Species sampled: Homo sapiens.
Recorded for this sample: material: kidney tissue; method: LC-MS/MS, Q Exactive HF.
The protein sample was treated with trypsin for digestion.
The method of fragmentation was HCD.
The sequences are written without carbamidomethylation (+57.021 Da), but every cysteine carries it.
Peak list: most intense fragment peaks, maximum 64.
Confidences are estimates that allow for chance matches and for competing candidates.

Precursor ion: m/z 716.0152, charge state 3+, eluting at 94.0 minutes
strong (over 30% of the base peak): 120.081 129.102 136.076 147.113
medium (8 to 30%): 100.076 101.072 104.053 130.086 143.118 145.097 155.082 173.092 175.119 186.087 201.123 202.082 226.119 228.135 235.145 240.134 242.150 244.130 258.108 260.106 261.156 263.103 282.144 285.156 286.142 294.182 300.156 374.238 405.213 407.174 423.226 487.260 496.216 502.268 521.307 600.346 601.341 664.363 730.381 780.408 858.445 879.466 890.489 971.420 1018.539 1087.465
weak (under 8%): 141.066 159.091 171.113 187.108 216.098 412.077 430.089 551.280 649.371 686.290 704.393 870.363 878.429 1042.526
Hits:
1. QGVNN(+0.98)AEKFDYVMQFLNK - 60%
2. QGVN(+0.98)NAEKFDYVMQFLNK - 35%
The site of the modification is ambiguous.
Protein match: Glutaminase kidney isoform, mitochondrial (GLS, O94925)
Measured neutral mass: 2145.024 Da
Annotation (top candidate): 101.072 = a1, 104.053 = imm M, 120.081 = imm F, 129.102 = y1-H2O, 130.086 = y1-NH3, 136.076 = imm Y, 147.113 = y1, 186.087 = b2, 228.135 = int LN, 244.130 = y2-NH3, 260.106 = int MQ, 261.156 = y2, 263.103 = int FD, 285.156 = b3, 374.238 = y3, 405.213 = int EKF, 407.174 = int MQF, 496.216 = b5-H2O, 521.307 = y4, 649.371 = y5, 780.408 = y6, 879.466 = y7, 1042.526 = y8, 1087.465 = b10-NH3